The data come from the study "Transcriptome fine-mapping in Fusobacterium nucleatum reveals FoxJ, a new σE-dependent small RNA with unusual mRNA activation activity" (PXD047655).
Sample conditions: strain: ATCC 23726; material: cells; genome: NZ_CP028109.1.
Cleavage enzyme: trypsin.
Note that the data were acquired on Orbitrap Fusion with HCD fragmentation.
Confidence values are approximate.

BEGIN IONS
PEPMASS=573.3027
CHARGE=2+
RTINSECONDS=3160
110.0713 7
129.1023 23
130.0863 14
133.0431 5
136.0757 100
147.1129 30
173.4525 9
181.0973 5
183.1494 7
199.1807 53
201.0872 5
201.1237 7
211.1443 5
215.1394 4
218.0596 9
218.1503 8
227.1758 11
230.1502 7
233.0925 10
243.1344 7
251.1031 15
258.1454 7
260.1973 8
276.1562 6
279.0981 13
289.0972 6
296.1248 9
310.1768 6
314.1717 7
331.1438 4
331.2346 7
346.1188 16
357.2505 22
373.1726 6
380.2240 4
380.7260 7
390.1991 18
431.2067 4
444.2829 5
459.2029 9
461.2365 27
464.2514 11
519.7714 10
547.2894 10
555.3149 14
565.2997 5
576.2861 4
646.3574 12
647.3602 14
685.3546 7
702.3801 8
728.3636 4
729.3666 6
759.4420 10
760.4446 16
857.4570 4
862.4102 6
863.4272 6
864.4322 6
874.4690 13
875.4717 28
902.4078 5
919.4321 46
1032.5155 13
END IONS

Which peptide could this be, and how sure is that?
1) ILGC(cam)QIANEK (99%)

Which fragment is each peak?
129.10: y1-18; 130.09: y1-17; 133.04: imm(C(cam)); 147.11: y1; 199.18: a2; 227.18: b2; 258.15: y2-18; 276.16: y2; 331.14: internal LGC(cam); 346.12: internal GC(cam)Q; 373.17: y3-17; 390.20: y3; 459.20: internal LGC(cam)Q; 461.24: y4; 685.35: y6-17; 702.38: y6; 862.41: y7; 902.41: y8-17; 919.43: y8; 1032.52: y9

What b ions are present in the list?
b2.